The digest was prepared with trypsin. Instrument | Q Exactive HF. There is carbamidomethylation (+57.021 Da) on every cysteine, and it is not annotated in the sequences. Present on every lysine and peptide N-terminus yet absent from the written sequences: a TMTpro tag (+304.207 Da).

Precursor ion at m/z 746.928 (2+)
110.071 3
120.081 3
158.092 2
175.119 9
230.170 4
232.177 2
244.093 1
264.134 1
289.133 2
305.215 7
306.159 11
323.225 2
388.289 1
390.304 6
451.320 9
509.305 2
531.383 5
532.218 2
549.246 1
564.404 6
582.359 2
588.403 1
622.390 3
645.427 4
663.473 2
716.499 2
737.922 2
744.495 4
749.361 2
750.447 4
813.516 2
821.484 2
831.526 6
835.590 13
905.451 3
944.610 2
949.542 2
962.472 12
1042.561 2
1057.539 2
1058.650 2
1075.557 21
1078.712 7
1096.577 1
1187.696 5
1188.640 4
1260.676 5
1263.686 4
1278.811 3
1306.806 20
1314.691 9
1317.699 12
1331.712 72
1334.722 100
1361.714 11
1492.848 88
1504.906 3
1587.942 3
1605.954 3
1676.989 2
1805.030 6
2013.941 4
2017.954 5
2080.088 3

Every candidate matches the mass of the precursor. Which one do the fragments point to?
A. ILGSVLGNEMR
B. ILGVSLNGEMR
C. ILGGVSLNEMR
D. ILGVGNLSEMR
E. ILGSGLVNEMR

Candidate C: ILGGVSLNEMR.

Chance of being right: 99%
Assigned peaks: [(158.092, "y1-NH3"), (175.119, "y1"), (289.133, "y2-NH3"), (305.215, "intact tag"), (306.159, "y2"), (390.304, "a1"), (531.383, "b2"), (532.218, "y4-NH3"), (549.246, "y4"), (588.403, "b3"), (645.427, "b4"), (716.499, "a5"), (737.922, "prec-H2O^2"), (744.495, "b5"), (749.361, "y6"), (813.516, "b6-H2O"), (831.526, "b6"), (905.451, "y8"), (944.610, "b7"), (962.472, "y9"), (1057.539, "y10-H2O"), (1058.650, "b8"), (1075.557, "y10"), (1187.696, "b9"), (1492.848, "prec")]